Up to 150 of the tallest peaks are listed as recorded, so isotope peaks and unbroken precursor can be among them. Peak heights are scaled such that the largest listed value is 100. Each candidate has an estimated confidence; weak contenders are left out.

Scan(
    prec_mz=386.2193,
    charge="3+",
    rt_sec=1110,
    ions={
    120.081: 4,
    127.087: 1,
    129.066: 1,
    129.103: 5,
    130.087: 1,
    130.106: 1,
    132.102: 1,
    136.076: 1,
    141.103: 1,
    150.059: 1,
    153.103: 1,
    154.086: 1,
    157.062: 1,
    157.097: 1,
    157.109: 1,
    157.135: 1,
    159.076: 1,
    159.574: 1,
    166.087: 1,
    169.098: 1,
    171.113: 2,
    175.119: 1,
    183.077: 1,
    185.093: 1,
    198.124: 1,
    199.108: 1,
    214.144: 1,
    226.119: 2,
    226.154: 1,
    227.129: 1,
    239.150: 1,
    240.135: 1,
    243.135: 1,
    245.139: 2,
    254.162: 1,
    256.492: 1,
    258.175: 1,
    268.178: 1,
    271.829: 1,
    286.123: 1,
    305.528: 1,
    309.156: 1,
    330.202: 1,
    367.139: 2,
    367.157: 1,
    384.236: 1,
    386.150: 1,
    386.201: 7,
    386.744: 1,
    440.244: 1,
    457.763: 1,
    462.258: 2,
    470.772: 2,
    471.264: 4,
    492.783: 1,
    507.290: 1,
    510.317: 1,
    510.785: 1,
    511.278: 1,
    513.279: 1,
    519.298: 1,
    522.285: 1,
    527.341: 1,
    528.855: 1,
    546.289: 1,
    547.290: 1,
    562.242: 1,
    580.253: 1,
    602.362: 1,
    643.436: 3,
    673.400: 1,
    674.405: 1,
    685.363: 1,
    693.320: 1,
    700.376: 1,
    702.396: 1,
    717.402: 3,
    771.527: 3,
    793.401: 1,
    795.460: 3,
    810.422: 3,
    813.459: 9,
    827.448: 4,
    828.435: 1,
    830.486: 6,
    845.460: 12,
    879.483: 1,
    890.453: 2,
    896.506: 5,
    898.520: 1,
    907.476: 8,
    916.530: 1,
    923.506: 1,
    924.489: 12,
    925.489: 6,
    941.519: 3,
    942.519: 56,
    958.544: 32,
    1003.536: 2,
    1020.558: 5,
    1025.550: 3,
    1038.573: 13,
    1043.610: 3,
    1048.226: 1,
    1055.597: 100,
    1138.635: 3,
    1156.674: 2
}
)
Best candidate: TPQKRREEL (0.99)
Elemental formula: C48H85N17O16
Theoretical neutral mass: 1155.6360 Da
Precursor mass error: +0.0 ppm
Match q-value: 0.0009
Protein: Integrator complex subunit 1 (INTS1, Q8N201)
Precursor neutral mass: 1155.636 Da
Residues whose order the peaks leave open: none
Assignments: 132.102 = y1, 546.289 = y4, 702.396 = y5, 830.486 = y6, 958.544 = y7, 1055.597 = y8, 199.108 = b2, 384.236 = b6++, 896.506 = b7, 1025.550 = b8, 513.279 = b8++, 243.135 = y2-H2O, 685.363 = y5-NH3, 813.459 = y6-NH3, 941.519 = y7-NH3, 470.772 = y7-H2O++, 471.264 = y7-NH3++, 1038.573 = y8-NH3, 519.298 = y8-H2O++, 309.156 = b3-H2O, 879.483 = b7-NH3, 440.244 = b7-NH3++, 171.113 = a2, 198.124 = internal PQ-CO, 226.119 = internal PQ, 510.317 = internal PQKR, 795.460 = internal PQKRRE, 547.290 = y4 isotope

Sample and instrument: Species: Homo sapiens. Experimental condition: material: lung tumor tissue; clinical group: non-small cell lung carcinoma; extract: MHC class I immunoprecipitation (W6/32), eluted peptides. Protease: none. Instrument | orbitrap.